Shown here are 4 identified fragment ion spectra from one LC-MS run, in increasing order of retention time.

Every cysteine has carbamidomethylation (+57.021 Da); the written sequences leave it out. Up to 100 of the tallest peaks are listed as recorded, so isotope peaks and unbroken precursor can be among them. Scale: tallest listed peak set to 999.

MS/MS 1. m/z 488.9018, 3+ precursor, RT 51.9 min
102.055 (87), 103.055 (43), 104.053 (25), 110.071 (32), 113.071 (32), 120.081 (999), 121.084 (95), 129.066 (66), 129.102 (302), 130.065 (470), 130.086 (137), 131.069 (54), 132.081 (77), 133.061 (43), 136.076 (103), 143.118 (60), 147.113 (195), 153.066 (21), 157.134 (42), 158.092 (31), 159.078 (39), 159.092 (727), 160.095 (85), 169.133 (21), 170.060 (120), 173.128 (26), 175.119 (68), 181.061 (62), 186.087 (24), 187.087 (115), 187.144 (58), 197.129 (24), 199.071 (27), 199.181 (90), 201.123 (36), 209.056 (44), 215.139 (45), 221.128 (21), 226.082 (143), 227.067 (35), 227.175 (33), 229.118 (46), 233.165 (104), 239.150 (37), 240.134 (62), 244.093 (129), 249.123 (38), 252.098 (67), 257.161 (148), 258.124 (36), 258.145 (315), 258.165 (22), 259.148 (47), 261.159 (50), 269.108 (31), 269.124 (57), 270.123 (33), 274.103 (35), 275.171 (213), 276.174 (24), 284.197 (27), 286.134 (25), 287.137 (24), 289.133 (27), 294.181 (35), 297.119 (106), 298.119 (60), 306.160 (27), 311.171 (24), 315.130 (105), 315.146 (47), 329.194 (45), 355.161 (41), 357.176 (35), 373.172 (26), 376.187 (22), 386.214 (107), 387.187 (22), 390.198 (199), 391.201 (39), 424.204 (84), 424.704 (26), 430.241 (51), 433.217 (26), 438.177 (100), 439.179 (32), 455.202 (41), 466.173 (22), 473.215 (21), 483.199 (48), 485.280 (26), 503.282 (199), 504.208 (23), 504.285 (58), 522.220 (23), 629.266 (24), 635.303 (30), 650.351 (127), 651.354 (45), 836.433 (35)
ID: ENAWQWFIDQK
Probability correct: 99%
Mods: none | Calculated mass: 1463.6834 Da | Error: +0.1 ppm | Protein match: Molybdate-binding periplasmic protein ModA (modA, B6ES51) | Residues: 112-122 | Protein's organism: Aliivibrio salmonicida | Order not shown by the fragments: E1-N2, W4-Q5
Ions assigned: 102.055 = a1, 120.081 = imm. F, 121.084 = imm. F+i, 129.102 = y1-H2O, 130.086 = y1-NH3, 147.113 = y1, 158.092 = int NA-CO, 159.092 = imm. W, 160.095 = imm. W+i, 186.087 = int NA, 187.087 = y3-NH3²⁺, 201.123 = int ID-CO, 226.082 = b2-H2O, 227.067 = b2-NH3, 229.118 = int ID, 233.165 = int FI-CO, 244.093 = b2, 257.161 = y2-H2O, 258.124 = int AW, 258.145 = y2-NH3, 258.165 = y2-H2O+i, 259.148 = y2-NH3+i, 261.159 = int FI, 275.171 = y2, 276.174 = y2+i, 297.119 = b3-H2O, 315.130 = b3, 315.146 = int WQ, 357.176 = int IDQ, 373.172 = y3-NH3, 376.187 = int FID, 390.198 = y3, 391.201 = y3+i, 483.199 = b4-H2O, 503.282 = y4, 504.285 = y4+i, 629.266 = b5, 650.351 = y5, 651.354 = y5+i, 836.433 = y6

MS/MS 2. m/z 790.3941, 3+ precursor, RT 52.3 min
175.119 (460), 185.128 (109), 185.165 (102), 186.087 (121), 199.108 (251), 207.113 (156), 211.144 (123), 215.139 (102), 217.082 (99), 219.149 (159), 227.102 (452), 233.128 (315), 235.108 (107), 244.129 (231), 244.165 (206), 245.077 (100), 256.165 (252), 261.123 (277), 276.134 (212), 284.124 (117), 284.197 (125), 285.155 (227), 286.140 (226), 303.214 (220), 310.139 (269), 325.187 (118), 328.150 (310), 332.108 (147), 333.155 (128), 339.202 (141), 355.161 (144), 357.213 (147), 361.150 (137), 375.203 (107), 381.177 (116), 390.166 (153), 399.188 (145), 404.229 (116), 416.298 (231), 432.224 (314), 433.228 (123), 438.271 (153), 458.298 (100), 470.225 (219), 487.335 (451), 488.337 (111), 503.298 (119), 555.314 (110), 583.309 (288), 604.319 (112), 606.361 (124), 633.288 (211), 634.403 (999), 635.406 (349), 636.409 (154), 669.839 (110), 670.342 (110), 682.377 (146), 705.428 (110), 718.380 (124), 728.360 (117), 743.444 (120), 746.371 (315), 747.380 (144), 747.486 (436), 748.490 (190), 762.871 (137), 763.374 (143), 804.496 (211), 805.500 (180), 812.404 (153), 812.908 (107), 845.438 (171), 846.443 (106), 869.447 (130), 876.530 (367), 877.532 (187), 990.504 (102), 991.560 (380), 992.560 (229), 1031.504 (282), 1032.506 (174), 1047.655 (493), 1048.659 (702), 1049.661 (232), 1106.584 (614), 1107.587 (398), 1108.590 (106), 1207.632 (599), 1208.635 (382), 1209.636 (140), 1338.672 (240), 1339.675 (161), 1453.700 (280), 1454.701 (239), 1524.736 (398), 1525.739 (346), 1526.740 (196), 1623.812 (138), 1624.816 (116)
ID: YPETAALVADMTDDEIFALKR
Probability correct: 99%
Mods: none | Calculated mass: 2368.1621 Da | Error: -0.7 ppm | Protein match: Pyruvate dehydrogenase E1 component (aceE, B6ELF6) | Residues: 340-360 | Protein's organism: Aliivibrio salmonicida | Order not shown by the fragments: Y1-P2, T4-A6
Ions assigned: 175.119 = y1, 185.128 = int AL, 199.108 = int PE-CO, 217.082 = int TD, 227.102 = int PE, 233.128 = a2, 244.129 = int TAA, 245.077 = int DE, 256.165 = int AAL, 261.123 = b2, 284.197 = int ALV, 286.140 = int VAD, 303.214 = y2, 310.139 = int PET-H2O, 328.150 = int PET, 332.108 = int TDD, 357.213 = int TAAL, 390.166 = b3, 399.188 = int PETA, 416.298 = y3, 470.225 = int PETAA, 487.335 = y4, 488.337 = y4+i, 583.309 = int PETAAL, 604.319 = y10²⁺, 633.288 = b6, 634.403 = y5, 635.406 = y5+i, 636.409 = y5+2i, 669.839 = y11²⁺, 670.342 = y11²⁺+i, 718.380 = a7, 728.360 = b7-H2O, 746.371 = b7, 747.380 = b7+i, 747.486 = y6, 748.490 = y6+i, 762.871 = y13²⁺, 763.374 = y13²⁺+i, 812.404 = y14²⁺, 812.908 = y14²⁺+i, 845.438 = b8, 846.443 = b8+i, 876.530 = y7, 877.532 = y7+i, 990.504 = y18²⁺, 991.560 = y8, 992.560 = y8+i, 1031.504 = b10, 1032.506 = b10+i, 1106.584 = y9, 1107.587 = y9+i, 1108.590 = y9+2i, 1207.632 = y10, 1208.635 = y10+i, 1209.636 = y10+2i, 1338.672 = y11, 1339.675 = y11+i, 1453.700 = y12, 1454.701 = y12+i, 1524.736 = y13, 1525.739 = y13+i, 1526.740 = y13+2i, 1623.812 = y14, 1624.816 = y14+i

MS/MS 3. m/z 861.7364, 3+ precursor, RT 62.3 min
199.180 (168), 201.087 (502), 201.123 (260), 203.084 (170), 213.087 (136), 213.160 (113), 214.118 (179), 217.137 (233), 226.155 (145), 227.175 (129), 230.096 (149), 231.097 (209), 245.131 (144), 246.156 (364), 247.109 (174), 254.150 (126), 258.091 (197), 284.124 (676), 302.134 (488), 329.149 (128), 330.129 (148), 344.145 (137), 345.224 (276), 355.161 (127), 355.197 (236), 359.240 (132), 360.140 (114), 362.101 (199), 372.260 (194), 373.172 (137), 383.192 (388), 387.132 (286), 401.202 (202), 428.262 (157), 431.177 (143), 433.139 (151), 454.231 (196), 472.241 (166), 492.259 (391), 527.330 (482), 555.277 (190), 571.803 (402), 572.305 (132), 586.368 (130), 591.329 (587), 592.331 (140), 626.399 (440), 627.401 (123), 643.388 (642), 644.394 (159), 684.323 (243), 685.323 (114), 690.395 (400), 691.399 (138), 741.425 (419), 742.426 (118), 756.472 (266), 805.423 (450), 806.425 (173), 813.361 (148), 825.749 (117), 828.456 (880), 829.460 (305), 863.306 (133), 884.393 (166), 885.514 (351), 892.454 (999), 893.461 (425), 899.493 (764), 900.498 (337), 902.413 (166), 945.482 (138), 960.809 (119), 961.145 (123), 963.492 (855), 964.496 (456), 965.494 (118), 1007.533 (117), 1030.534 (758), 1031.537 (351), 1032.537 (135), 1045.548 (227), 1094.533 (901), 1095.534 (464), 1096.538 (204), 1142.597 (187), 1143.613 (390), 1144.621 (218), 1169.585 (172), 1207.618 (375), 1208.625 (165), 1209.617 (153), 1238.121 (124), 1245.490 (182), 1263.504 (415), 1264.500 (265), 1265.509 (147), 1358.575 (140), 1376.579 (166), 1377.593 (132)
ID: AETVATEEAMDDIIMASDVVM(+15.99)VAR
Probability correct: 99%
Mods: oxidation on M21 | Calculated mass: 2582.1914 Da | Error: -1.6 ppm | Protein match: Pyruvate kinase (pykA, B6ERK0) | Residues: 227-250 | Protein's organism: Aliivibrio salmonicida | Order not shown by the fragments: A1-E2, T6-A9, M10-D12, A23-R24
Ions assigned: 199.180 = int II-CO, 201.087 = b2, 201.123 = int TV, 203.084 = int AM, 213.087 = int ET-H2O, 217.137 = int IM-CO, 227.175 = int II, 231.097 = int ET, 245.131 = int IM, 246.156 = y2, 247.109 = int VM(+15.99), 284.124 = b3-H2O, 302.134 = b3, 330.129 = int EEA, 344.145 = int DDI, 345.224 = y3, 360.140 = int TEE, 362.101 = int MDD, 373.172 = int ASDV, 383.192 = b4-H2O, 401.202 = b4, 428.262 = y4-CH4SO, 431.177 = int ATEE, 433.139 = int AMDD, 454.231 = b5-H2O, 472.241 = b5, 492.259 = y4, 527.330 = y5-CH4SO, 555.277 = b6-H2O, 591.329 = y5, 592.331 = y5+i, 626.399 = y6-CH4SO, 627.401 = y6-CH4SO+i, 684.323 = b7-H2O, 685.323 = b7-H2O+i, 690.395 = y6, 691.399 = y6+i, 741.425 = y7-CH4SO, 742.426 = y7-CH4SO+i, 805.423 = y7, 806.425 = y7+i, 813.361 = b8-H2O, 828.456 = y8-CH4SO, 829.460 = y8-CH4SO+i, 884.393 = b9-H2O, 892.454 = y8, 893.461 = y8+i, 899.493 = y9-CH4SO, 900.498 = y9-CH4SO+i, 902.413 = b9, 945.482 = y9-H2O, 963.492 = y9, 964.496 = y9+i, 965.494 = y9+2i, 1030.534 = y10-CH4SO, 1031.537 = y10-CH4SO+i, 1032.537 = y10-CH4SO+2i, 1094.533 = y10, 1095.534 = y10+i, 1096.538 = y10+2i, 1143.613 = y11-CH4SO, 1144.621 = y11-CH4SO+i, 1207.618 = y11, 1208.625 = y11+i, 1245.490 = b12-H2O, 1263.504 = b12, 1264.500 = b12+i, 1265.509 = b12+2i, 1358.575 = b13-H2O, 1376.579 = b13, 1377.593 = b13+i

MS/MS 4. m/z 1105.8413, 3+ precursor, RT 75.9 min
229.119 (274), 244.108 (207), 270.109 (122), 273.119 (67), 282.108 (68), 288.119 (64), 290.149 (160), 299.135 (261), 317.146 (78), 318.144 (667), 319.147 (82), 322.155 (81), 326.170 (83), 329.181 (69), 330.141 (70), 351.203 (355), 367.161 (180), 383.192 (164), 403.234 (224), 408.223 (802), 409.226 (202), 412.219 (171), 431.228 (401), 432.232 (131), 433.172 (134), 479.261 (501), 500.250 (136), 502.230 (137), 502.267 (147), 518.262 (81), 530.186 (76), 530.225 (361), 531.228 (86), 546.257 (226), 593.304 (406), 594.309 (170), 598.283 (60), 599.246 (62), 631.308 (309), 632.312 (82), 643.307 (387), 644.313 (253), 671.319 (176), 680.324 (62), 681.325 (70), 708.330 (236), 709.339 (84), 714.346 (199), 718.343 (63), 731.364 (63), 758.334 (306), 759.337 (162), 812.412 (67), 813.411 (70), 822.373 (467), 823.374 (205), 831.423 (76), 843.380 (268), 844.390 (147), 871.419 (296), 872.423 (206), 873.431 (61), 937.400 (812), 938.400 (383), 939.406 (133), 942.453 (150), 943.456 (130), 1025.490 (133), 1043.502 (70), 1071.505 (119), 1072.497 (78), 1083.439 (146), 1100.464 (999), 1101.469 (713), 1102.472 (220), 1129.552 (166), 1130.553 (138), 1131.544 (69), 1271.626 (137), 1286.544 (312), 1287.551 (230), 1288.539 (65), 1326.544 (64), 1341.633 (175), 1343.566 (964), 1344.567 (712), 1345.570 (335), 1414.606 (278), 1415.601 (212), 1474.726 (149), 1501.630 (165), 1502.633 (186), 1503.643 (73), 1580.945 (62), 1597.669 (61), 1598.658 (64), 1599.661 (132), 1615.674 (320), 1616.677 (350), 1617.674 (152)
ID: DLPDPGYIAESLSQTINSAGWYDNDNAGFGK
Probability correct: 99%
Mods: none | Calculated mass: 3314.5004 Da | Error: +0.5 ppm | Protein match: Extracellular protein (VSAL_II0252, B6EQM9) | Residues: 221-251 | Protein's organism: Aliivibrio salmonicida | Order not shown by the fragments: D1-L2, D4-Y7, S11-L12, S13-I16, F29-K31
Ions assigned: 229.119 = b2, 244.108 = int GW, 270.109 = int DPG, 273.119 = int NSA, 288.119 = int AES, 299.135 = int SQT-H2O, 317.146 = int SQT, 318.144 = int PGY, 319.147 = int PGY+i, 326.170 = b3, 329.181 = int LSQ, 330.141 = int NSAG, 351.203 = y3, 367.161 = int PDPG, 408.223 = y4, 409.226 = y4+i, 431.228 = int PGYI, 432.232 = int PGYI+i, 433.172 = int DPGY, 479.261 = y5, 502.267 = int PGYIA, 530.225 = int PDPGY, 531.228 = int PDPGY+i, 593.304 = y6, 594.309 = y6+i, 631.308 = int PGYIAE, 632.312 = int PGYIAE+i, 643.307 = int PDPGYI, 644.313 = int PDPGYI+i, 708.330 = y7, 709.339 = y7+i, 758.334 = b7, 759.337 = b7+i, 822.373 = y8, 823.374 = y8+i, 871.419 = b8, 872.423 = b8+i, 873.431 = b8+2i, 937.400 = y9, 938.400 = y9+i, 939.406 = y9+2i, 942.453 = b9, 943.456 = b9+i, 1043.502 = a10, 1071.505 = b10, 1083.439 = y10-NH3, 1100.464 = y10, 1101.469 = y10+i, 1102.472 = y10+2i, 1271.626 = b12, 1286.544 = y11, 1287.551 = y11+i, 1326.544 = y12-NH3, 1343.566 = y12, 1344.567 = y12+i, 1345.570 = y12+2i, 1414.606 = y13, 1415.601 = y13+i, 1501.630 = y14, 1502.633 = y14+i, 1503.643 = y14+2i, 1597.669 = y15-H2O, 1615.674 = y15, 1616.677 = y15+i, 1617.674 = y15+2i

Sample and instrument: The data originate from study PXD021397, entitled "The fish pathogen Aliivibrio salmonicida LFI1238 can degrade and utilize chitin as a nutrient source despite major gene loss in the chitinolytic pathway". The sample originates from Aliivibrio salmonicida LFI1238. Sample details: strain: LFI1238; medium: minimal medium with 1% beta-chitin as sole carbon source; time: mid-exponential phase. Digestion of the proteins employed trypsin. Measured on Q Exactive (HCD).